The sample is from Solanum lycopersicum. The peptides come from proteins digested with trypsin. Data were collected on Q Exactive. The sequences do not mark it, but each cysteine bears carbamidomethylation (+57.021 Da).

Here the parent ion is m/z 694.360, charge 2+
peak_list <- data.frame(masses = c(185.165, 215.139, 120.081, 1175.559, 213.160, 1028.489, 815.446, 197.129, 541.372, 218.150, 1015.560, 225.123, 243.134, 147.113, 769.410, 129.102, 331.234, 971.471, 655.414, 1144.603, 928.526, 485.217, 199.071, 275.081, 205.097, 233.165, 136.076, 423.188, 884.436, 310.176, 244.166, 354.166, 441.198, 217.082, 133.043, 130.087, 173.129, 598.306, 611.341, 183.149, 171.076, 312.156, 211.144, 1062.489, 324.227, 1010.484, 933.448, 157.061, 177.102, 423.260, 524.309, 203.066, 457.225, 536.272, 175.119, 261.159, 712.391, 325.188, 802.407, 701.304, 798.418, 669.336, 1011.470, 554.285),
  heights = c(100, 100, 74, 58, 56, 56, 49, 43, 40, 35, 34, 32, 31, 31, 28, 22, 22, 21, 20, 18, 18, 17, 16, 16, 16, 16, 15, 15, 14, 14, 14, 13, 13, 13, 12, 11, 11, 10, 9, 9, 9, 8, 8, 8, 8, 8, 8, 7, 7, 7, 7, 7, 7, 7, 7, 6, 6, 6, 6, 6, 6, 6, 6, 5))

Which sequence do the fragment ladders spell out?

From precursor m/z 694.360 and charge 2+, the neutral mass comes to 1386.705 Da.

y fragments, read from the C-terminus, starting with one water and one proton (19.018):
y1 147.113: +128.095 = K
y2 310.176: +163.063 = Y
y3 423.260: +113.084 = L/I
y4 524.309: +101.049 = T
y5 611.341: +87.032 = S
y6 712.391: +101.050 = T
y7 769.410: +57.019 = G
y8 884.436: +115.026 = D
y9 971.471: +87.035 = S
y10 1028.489: +57.018 = G
y11 1175.559: +147.070 = F
The last y ion falls 212.15 short of MH+, which corresponds to possibly L/I + V (order not shown)

From these steps alone: {212.15}FGSDGTSTLYK. Any L could be I.

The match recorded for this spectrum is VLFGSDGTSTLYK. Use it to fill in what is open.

- VL: calculated 212.152, observed 212.15
The peptide's calculated mass is 1386.703 Da.

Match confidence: 99%
Peak assignments: 120.081 immonium F, 129.102 y(1)-H2O, 130.087 y(1)-NH3, 136.076 immonium Y, 147.113 y(1), 185.165 a(2), 213.160 b(2), 310.176 y(2), 423.260 y(3), 524.309 y(4), 611.341 y(5), 712.391 y(6), 769.410 y(7), 884.436 y(8), 971.471 y(9), 1010.484 y(10)-H2O, 1011.470 y(10)-NH3, 1028.489 y(10), 1175.559 y(11)